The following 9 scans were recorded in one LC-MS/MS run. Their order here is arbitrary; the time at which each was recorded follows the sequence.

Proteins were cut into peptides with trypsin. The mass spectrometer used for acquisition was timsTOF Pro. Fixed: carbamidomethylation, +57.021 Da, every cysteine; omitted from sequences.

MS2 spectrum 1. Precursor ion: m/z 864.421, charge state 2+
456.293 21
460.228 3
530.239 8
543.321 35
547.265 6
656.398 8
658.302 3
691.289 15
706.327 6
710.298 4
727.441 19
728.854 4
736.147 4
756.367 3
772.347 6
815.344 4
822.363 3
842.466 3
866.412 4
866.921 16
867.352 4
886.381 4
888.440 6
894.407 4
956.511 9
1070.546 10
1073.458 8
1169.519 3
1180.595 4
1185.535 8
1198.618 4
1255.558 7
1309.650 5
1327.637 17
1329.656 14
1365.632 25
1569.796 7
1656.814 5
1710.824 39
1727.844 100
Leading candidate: ASLEEQNNDALSPAIR
Conf.: 99%
Next best: none
Peak identities: 456.293: y4; 530.239: b5; 543.321: y5; 656.398: y6; 658.302: b6; 727.441: y7; 728.854: y13²⁺; 772.347: b7; 842.466: y8; 886.381: b8; 956.511: y9; 1070.546: y10; 1180.595: y11-H2O; 1185.535: b11; 1198.618: y11; 1255.558: b12-NH3; 1309.650: y12-H2O; 1327.637: y12; 1569.796: y14; 1656.814: y15; 1727.844: prec
RT (min): 15.8

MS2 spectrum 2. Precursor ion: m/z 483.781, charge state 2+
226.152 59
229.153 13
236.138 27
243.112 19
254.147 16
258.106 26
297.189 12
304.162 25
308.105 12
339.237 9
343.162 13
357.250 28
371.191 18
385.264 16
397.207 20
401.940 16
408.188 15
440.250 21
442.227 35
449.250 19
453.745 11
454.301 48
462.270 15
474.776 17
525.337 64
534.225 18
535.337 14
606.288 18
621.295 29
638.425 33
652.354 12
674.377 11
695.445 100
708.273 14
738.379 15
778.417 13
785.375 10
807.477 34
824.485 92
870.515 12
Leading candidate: AAEGIAPKPL
Conf.: 99%
Next best: none
Peak identities: 226.152: int(PK); 229.153: y2; 258.106: int(AEG); 297.189: int(APK); 339.237: y3-H2O; 357.250: y3; 371.191: int(AEGI); 442.227: b5; 454.301: y4; 474.776: prec-H2O²⁺; 525.337: y5; 638.425: y6; 695.445: y7; 824.485: y8
RT (min): 13.6

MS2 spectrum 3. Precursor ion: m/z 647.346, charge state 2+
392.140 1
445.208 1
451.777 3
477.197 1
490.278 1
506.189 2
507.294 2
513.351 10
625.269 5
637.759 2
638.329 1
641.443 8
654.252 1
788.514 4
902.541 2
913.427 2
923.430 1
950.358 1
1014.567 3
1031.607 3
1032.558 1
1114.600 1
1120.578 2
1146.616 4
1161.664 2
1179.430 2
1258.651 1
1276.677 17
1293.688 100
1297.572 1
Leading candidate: FDENFKPLKR
Conf.: 99%
Next best: none
Peak identities: 392.140: b3; 451.777: y7²⁺; 506.189: b4; 507.294: y8-H2O²⁺; 513.351: y4; 641.443: y5; 788.514: y6; 902.541: y7; 1014.567: y8-NH3; 1031.607: y8; 1146.616: y9; 1293.688: prec
RT (min): 12.7

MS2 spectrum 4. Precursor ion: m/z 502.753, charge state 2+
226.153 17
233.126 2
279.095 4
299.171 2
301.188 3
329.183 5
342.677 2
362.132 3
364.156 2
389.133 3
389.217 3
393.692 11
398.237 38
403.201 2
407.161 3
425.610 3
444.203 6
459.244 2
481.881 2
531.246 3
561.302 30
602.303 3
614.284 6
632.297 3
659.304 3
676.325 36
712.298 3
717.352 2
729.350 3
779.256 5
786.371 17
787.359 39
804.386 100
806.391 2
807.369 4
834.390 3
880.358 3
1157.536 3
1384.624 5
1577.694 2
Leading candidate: SIQDYPKPG
Conf.: 99%
Next best: none
Peak identities: 226.153: int(PK); 279.095: int(DY); 301.188: y3; 329.183: b3; 389.217: int(YPK); 393.692: y7-H2O²⁺; 398.237: y4; 444.203: b4; 459.244: y8²⁺; 561.302: y5; 659.304: y6-NH3; 676.325: y6; 786.371: y7-H2O; 787.359: y7-NH3; 804.386: y7
RT (min): 10.7

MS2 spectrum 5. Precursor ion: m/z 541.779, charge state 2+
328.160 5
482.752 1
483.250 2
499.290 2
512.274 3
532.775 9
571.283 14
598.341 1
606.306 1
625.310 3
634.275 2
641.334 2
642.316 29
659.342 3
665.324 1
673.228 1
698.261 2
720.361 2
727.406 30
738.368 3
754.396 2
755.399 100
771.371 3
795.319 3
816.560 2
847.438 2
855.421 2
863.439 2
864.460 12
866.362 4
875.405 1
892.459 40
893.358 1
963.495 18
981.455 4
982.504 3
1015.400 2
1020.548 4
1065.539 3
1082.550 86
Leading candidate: ARVEDALHAT
Conf.: 99%
Next best: none
Peak identities: 328.160: y3; 512.274: y5; 532.775: prec-H2O²⁺; 571.283: b5; 642.316: b6; 727.406: a7; 738.368: b7-NH3; 755.399: b7; 855.421: y8; 864.460: a8; 892.459: b8; 963.495: b9; 1082.550: prec
RT (min): 10.0

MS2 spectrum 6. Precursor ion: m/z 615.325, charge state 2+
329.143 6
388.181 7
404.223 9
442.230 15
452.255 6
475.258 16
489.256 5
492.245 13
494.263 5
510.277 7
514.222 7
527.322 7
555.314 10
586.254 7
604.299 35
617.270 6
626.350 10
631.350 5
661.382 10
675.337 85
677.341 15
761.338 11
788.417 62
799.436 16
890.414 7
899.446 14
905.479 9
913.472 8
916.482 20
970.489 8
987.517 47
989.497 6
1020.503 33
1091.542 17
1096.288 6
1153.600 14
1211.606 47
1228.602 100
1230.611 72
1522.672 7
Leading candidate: LEAQLAEAQTR
Conf.: 99%
Next best: none
Peak identities: 329.143: int(EAQ); 404.223: y3; 442.230: b4; 475.258: y4; 494.263: y9²⁺; 555.314: b5; 604.299: y5; 626.350: b6; 675.337: y6; 788.417: y7; 899.446: y8-NH3; 916.482: y8; 970.489: y9-NH3; 987.517: y9
RT (min): 11.8

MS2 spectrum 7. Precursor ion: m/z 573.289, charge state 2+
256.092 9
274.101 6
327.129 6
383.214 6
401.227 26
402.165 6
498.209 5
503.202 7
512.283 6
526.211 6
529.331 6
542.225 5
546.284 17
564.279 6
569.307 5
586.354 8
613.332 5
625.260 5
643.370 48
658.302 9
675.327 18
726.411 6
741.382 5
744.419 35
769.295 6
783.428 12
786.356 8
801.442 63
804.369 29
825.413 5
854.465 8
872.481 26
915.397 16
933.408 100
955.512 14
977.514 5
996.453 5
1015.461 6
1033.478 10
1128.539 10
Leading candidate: GDTAGTGGKPATL
Conf.: 99%
Next best: none
Peak identities: 256.092: b3-H2O; 274.101: b3; 327.129: b4-H2O; 401.227: y9²⁺; 402.165: b5; 503.202: b6; 529.331: y5; 542.225: b7-H2O; 564.279: prec-H2O²⁺; 586.354: y6; 643.370: y7; 726.411: y8-H2O; 744.419: y8; 783.428: y9-H2O; 801.442: y9; 854.465: y10-H2O; 872.481: y10; 955.512: y11-H2O; 996.453: b12-H2O
RT (min): 9.0

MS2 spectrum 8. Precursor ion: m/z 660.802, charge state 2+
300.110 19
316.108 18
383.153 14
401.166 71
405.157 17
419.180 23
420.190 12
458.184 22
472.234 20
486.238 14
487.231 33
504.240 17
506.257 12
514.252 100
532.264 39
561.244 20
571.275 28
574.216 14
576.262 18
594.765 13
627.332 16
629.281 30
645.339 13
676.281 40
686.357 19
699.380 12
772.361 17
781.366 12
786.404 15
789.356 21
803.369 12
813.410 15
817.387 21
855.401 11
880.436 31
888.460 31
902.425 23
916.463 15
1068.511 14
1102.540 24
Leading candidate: DTTTIIDGVGEEA
Conf.: 90%
Next best: none
Peak identities: 401.166: b4-H2O; 405.157: y4; 419.180: b4; 504.240: y5; 514.252: b5-H2O; 532.264: b5; 561.244: y6; 627.332: b6-H2O; 645.339: b6; 676.281: y7; 789.356: y8; 817.387: b8; 916.463: b9; 1102.540: b11
RT (min): 21.6

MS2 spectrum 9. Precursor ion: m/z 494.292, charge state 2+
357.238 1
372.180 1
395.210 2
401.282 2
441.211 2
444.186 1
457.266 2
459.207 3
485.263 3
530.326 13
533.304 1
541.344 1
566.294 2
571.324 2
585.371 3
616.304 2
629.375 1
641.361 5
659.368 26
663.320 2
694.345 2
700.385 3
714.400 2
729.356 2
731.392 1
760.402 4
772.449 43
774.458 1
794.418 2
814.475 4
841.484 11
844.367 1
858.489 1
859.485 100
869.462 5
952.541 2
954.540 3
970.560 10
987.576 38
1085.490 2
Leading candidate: KSLEEIIR
Conf.: 99%
Next best: none
Peak identities: 401.282: y3; 459.207: int(SLEE); 530.326: y4; 641.361: y5-H2O; 659.368: y5; 700.385: b6; 772.449: y6; 841.484: y7-H2O; 859.485: y7; 987.576: prec
RT (min): 12.9